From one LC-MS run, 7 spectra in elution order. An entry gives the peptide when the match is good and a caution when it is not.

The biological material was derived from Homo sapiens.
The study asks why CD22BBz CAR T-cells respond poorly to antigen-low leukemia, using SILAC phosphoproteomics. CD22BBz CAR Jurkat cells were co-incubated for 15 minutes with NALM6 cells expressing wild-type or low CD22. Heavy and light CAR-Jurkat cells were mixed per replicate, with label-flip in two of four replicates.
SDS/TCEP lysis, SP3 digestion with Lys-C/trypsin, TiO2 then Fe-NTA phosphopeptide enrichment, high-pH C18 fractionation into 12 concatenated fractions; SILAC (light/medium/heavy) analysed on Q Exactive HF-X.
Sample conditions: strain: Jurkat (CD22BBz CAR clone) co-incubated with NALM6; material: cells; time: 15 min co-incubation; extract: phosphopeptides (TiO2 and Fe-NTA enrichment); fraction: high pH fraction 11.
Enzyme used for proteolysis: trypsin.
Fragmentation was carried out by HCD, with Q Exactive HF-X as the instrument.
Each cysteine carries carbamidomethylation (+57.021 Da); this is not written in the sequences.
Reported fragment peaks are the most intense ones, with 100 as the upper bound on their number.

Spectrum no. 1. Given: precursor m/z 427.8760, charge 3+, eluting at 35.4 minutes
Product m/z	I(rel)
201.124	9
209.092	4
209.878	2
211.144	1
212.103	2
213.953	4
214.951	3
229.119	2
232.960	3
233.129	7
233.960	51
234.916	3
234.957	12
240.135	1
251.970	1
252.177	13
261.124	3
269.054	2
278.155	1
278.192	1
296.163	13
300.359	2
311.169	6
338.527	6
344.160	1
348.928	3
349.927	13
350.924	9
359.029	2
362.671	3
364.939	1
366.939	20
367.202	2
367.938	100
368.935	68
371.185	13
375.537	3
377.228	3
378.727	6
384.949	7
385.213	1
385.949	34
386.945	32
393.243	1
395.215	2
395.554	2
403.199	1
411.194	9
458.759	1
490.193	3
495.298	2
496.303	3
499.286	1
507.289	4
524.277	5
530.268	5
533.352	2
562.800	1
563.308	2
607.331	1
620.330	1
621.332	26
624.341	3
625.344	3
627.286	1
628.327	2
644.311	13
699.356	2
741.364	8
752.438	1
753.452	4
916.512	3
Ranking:
#1 ST(ph)PYK(+4)PIDDR(+6), 45%
#2 S(ph)TPYK(+4)PIDDR(+6), 45%
Too few site-determining ions to place the modification firmly.
Matched peaks, taking the likeliest candidate:
| m/z | ion |
|---|---|
| 296.163 | y2 |
| 411.194 | y3 |
| 524.277 | y4 |
| 621.332 | y5 |
| 311.169 | y5++ |
| 753.452 | y6 |
| 377.228 | y6++ |
| 916.512 | y7 |
| 458.759 | y7++ |
| 507.289 | y8++ |
| 338.527 | y8+++ |
| 269.054 | b2 |
| 278.155 | y2-H2O |
| 563.308 | b5-H3PO4 |
| 395.215 | p-H3PO4+++ |

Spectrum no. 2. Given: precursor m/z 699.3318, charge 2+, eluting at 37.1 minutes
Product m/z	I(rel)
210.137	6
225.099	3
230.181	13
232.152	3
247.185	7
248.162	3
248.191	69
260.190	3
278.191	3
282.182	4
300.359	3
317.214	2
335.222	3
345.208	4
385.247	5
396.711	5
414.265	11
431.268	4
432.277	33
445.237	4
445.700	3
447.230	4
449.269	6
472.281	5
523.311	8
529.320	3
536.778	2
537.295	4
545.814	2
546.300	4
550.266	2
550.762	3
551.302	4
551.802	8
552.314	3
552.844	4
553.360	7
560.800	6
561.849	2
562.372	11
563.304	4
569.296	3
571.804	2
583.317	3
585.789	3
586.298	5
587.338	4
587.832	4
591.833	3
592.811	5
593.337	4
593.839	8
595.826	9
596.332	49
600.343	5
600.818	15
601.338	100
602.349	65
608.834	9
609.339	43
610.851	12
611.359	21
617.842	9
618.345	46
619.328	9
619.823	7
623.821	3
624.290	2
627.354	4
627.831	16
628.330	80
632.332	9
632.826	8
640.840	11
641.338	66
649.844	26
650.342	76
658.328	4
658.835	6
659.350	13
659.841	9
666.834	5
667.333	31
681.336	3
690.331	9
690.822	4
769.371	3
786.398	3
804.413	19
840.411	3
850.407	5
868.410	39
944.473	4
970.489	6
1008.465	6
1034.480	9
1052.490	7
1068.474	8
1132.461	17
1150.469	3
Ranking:
#1 R(+6)GPSFM(ox)TS(ph)PSPK(+4), 60%
#2 R(+6)GPSFM(ox)T(ph)SPSPK(+4), 20%
#3 another sequence or form, 20%
Too few site-determining ions to place the modification firmly.
Matched peaks, taking the likeliest candidate:
| m/z | ion |
|---|---|
| 248.191 | y2 |
| 335.222 | y3 |
| 432.277 | y4 |
| 551.302 | b5 |
| 1150.469 | b10 |
| 230.181 | y2-H2O |
| 317.214 | y3-H2O |
| 414.265 | y4-H2O |
| 602.349 | y6-H3PO4 |
| 868.410 | b8-H3PO4 |
| 1052.490 | b10-H3PO4 |
| 1132.461 | b10-H2O |
| 523.311 | a5 |
| 650.342 | p-H3PO4++ |
| 667.333 | p-CH4SO++ |
| 690.331 | p-H2O++ |
| 690.822 | p-NH3++ |

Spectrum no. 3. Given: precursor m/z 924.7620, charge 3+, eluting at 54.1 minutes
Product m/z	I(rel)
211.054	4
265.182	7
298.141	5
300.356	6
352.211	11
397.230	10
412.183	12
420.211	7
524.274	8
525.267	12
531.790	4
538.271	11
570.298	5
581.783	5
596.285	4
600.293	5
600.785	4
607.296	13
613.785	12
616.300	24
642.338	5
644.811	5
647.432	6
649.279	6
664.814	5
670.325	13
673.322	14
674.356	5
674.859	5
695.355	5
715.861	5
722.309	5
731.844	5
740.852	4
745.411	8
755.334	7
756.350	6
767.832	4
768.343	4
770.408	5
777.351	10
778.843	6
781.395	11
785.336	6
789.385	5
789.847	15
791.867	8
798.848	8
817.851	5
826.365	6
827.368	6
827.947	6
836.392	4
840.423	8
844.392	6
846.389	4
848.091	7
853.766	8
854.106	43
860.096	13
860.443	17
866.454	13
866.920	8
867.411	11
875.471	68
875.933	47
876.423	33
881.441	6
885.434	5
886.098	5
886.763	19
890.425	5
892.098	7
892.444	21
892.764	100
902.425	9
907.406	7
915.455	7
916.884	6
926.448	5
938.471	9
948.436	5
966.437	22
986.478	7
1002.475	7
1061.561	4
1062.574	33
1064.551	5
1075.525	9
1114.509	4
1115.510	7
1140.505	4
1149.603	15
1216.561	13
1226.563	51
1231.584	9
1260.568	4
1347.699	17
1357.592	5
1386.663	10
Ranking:
#1 R(+6)VEHNQS(ph)YSQAGITETEWTSGSSK(+4), 80%
#2 R(+6)VEHNQSYS(ph)QAGITETEWTSGSSK(+4), 10%
Too few site-determining ions to place the modification firmly.
Matched peaks, taking the likeliest candidate:
| m/z | ion |
|---|---|
| 570.298 | y6 |
| 885.434 | y8 |
| 986.478 | y9 |
| 1115.510 | y10 |
| 1216.561 | y11 |
| 1386.663 | y13 |
| 642.338 | b5 |
| 770.408 | b6 |
| 722.309 | b12++ |
| 778.843 | b13++ |
| 867.411 | y8-H2O |
| 420.211 | b7-H3PO4++ |
| 1002.475 | b8-H3PO4 |
| 649.279 | b10-H2O++ |
| 644.811 | b11-H3PO4++ |
| 673.322 | b12-H3PO4++ |
| 892.098 | p-H3PO4+++ |

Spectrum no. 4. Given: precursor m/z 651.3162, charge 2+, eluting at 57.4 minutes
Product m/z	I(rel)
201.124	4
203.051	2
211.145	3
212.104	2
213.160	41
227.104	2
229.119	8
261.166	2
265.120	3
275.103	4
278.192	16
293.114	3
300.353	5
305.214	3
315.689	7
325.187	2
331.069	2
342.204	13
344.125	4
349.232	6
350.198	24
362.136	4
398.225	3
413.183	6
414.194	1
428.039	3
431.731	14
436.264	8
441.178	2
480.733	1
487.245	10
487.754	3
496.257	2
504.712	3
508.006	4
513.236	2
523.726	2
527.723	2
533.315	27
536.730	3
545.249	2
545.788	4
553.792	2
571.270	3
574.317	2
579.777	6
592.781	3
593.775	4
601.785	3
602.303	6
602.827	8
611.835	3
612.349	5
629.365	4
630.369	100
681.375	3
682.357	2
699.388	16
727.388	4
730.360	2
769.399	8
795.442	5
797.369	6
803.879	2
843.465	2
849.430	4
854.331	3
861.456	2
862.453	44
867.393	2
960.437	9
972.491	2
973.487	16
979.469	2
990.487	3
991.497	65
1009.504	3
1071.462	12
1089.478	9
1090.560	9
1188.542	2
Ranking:
#1 IVEYS(ph)PPSAPR(+6), 99%
Mods: phosphorylation on S5 and a heavy SILAC label on R11
Elemental formula: C49[13C]6H87N14O20P
Share of listed intensity explained: 72%
Matched peaks:
| m/z | ion |
|---|---|
| 278.192 | y2 |
| 349.232 | y3 |
| 436.264 | y4 |
| 533.315 | y5 |
| 630.369 | y6 |
| 315.689 | y6++ |
| 797.369 | y7 |
| 960.437 | y8 |
| 1089.478 | y9 |
| 545.249 | y9++ |
| 1188.542 | y10 |
| 213.160 | b2 |
| 342.204 | b3 |
| 261.166 | y2-NH3 |
| 612.349 | y6-H2O |
| 699.388 | y7-H3PO4 |
| 350.198 | y7-H3PO4++ |
| 862.453 | y8-H3PO4 |
| 431.731 | y8-H3PO4++ |
| 991.497 | y9-H3PO4 |
| 1071.462 | y9-H2O |
| 496.257 | y9-H3PO4++ |
| 536.730 | y9-NH3++ |
| 1090.560 | y10-H3PO4 |
| 545.788 | y10-H3PO4++ |
| 201.124 | int. VE-CO |
| 229.119 | int. VE |
| 265.120 | int. EY-CO |
| 275.103 | int. EY-H2O |
| 293.114 | int. EY |
| 331.069 | int. YS(ph) |

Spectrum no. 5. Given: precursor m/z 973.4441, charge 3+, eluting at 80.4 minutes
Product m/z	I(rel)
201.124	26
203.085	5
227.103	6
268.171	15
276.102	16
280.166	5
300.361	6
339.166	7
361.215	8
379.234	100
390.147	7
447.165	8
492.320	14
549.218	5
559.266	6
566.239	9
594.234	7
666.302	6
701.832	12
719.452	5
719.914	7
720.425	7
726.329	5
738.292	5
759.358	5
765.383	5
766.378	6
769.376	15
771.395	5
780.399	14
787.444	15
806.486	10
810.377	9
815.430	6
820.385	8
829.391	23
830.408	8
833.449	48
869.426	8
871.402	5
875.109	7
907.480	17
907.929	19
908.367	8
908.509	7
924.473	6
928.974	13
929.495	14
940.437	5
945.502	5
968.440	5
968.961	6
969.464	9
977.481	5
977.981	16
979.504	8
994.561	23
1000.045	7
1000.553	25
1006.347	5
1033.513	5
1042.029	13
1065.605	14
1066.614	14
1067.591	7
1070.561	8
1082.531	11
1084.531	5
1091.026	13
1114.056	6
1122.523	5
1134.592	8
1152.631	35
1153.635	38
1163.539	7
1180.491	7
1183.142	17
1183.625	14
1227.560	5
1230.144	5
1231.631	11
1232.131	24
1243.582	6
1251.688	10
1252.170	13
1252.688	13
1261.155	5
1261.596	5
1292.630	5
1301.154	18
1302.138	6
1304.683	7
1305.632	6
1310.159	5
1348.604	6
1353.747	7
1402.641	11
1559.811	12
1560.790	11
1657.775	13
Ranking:
#1 M(ox)QNGFGSPEPSLPGTPHS(ph)PAPPSGGTWK(+4), 90%
Mods: oxidation on M1, phosphorylation on S18 and a SILAC label on K28
Elemental formula: C125H181[2H]4N34O43PS
Share of listed intensity explained: 27%
Matched peaks:
| m/z | ion |
|---|---|
| 833.449 | y8 |
| 1402.641 | y13 |
| 701.832 | y13++ |
| 1657.775 | y16 |
| 829.391 | y16++ |
| 977.981 | y19++ |
| 1091.026 | y21++ |
| 276.102 | b2 |
| 390.147 | b3 |
| 447.165 | b4 |
| 594.234 | b5 |
| 738.292 | b7 |
| 815.430 | y8-H2O |
| 1070.561 | y11-H3PO4 |
| 1304.683 | y13-H3PO4 |
| 1559.811 | y16-H3PO4 |
| 780.399 | y16-H3PO4++ |
| 820.385 | y16-H2O++ |
| 928.974 | y19-H3PO4++ |
| 968.961 | y19-H2O++ |
| 969.464 | y19-NH3++ |
| 1042.029 | y21-H3PO4++ |
| 1114.056 | y23-H3PO4++ |
| 1163.539 | b24-H3PO4++ |
| 566.239 | a5 |
| 339.166 | int. PPSG |

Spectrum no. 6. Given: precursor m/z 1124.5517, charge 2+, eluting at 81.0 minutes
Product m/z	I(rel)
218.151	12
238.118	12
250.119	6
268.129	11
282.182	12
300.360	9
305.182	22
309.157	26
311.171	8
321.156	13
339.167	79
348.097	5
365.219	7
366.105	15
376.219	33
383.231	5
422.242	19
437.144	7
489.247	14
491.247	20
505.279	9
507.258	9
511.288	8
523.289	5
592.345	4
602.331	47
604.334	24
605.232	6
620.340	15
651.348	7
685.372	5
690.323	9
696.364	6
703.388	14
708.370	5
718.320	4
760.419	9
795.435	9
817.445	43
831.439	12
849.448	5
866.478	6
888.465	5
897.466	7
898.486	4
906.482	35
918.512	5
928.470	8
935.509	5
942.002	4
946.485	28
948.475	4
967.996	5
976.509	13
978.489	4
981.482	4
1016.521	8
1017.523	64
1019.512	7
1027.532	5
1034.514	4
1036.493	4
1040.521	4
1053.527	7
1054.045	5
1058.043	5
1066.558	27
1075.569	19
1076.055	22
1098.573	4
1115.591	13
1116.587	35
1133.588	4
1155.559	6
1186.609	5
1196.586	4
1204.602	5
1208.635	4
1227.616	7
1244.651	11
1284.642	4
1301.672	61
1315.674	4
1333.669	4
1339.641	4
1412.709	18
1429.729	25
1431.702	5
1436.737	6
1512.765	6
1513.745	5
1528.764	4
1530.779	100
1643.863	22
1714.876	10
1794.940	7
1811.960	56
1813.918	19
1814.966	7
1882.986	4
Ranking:
#1 PTS(ph)APAITQGQVAEGGVLDASAK, 75%
#2 PT(ph)SAPAITQGQVAEGGVLDASAK, 25%
Too few site-determining ions to place the modification firmly.
Matched peaks, taking the likeliest candidate:
| m/z | ion |
|---|---|
| 218.151 | y2 |
| 305.182 | y3 |
| 376.219 | y4 |
| 491.247 | y5 |
| 604.334 | y6 |
| 760.419 | y8 |
| 817.445 | y9 |
| 946.485 | y10 |
| 1017.523 | y11 |
| 1116.587 | y12 |
| 1244.651 | y13 |
| 1301.672 | y14 |
| 651.348 | y14++ |
| 1429.729 | y15 |
| 1530.779 | y16 |
| 1643.863 | y17 |
| 1714.876 | y18 |
| 1811.960 | y19 |
| 906.482 | y19++ |
| 1882.986 | y20 |
| 942.002 | y20++ |
| 366.105 | b3 |
| 437.144 | b4 |
| 605.232 | b6 |
| 718.320 | b7 |
| 928.470 | y10-H2O |
| 1098.573 | y12-H2O |
| 1227.616 | y13-NH3 |
| 1284.642 | y14-NH3 |
| 1412.709 | y15-NH3 |
| 1512.765 | y16-H2O |
| 1513.745 | y16-NH3 |
| 1794.940 | y19-NH3 |
| 897.466 | y19-H2O++ |
| 976.509 | y21-H3PO4++ |
| 268.129 | b3-H3PO4 |
| 348.097 | b3-H2O |
| 339.167 | b4-H3PO4 |
| 507.258 | b6-H3PO4 |
| 620.340 | b7-H3PO4 |
| 849.448 | b9-H3PO4 |
| 1034.514 | b11-H3PO4 |
| 1133.588 | b12-H3PO4 |
| 1333.669 | b14-H3PO4 |
| 690.323 | a7 |
| 1075.569 | p-H3PO4++ |
| 282.182 | int. PAI |
| 383.231 | int. PAIT |
| 511.288 | int. PAITQ |

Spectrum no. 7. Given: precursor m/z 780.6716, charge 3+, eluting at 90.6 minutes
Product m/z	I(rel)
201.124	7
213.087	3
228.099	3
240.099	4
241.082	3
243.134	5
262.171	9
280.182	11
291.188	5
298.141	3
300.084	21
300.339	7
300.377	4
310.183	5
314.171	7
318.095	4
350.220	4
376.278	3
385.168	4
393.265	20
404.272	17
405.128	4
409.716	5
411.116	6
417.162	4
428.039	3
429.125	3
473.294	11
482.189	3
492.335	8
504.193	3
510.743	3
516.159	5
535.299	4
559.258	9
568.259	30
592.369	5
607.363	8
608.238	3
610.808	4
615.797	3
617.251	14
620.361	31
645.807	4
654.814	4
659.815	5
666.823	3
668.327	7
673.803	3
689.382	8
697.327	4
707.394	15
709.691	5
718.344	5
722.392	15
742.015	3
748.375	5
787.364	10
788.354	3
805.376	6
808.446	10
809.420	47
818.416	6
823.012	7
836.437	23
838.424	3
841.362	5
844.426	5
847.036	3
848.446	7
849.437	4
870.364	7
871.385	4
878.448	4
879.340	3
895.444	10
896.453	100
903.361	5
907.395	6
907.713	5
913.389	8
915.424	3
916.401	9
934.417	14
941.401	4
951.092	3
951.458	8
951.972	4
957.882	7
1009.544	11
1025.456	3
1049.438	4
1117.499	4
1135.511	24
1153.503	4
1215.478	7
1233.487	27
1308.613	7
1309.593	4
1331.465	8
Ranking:
#1 R(+6)QLS(ph)FSEDS(ph)DLSSDDVLEK(+4), 99%
Mods: a heavy SILAC label on R1, phosphorylation on S4, phosphorylation on S9 and a SILAC label on K19
Elemental formula: C84[13C]6H142[2H]4N24O44P2
Share of listed intensity explained: 59%
Matched peaks:
| m/z | ion |
|---|---|
| 280.182 | y2 |
| 393.265 | y3 |
| 492.335 | y4 |
| 607.363 | y5 |
| 722.392 | y6 |
| 809.420 | y7 |
| 896.453 | y8 |
| 1009.544 | y9 |
| 291.188 | b2 |
| 404.272 | b3 |
| 718.344 | b5 |
| 805.376 | b6 |
| 934.417 | b7 |
| 1049.438 | b8 |
| 1331.465 | b10 |
| 262.171 | y2-H2O |
| 878.448 | y8-H2O |
| 1308.613 | y12-H3PO4 |
| 654.814 | y12-H3PO4++ |
| 473.294 | b4-H3PO4 |
| 620.361 | b5-H3PO4 |
| 707.394 | b6-H3PO4 |
| 787.364 | b6-H2O |
| 788.354 | b6-NH3 |
| 836.437 | b7-H3PO4 |
| 916.401 | b7-H2O |
| 951.458 | b8-H3PO4 |
| 1233.487 | b10-H3PO4 |
| 617.251 | b10-H3PO4++ |
| 376.278 | a3 |
| 201.124 | int. LS |
| 243.134 | int. LE |
| 300.084 | int. SDD-H2O |
| 318.095 | int. SDD |
| 405.128 | int. SSDD |
| 417.162 | int. SDDV |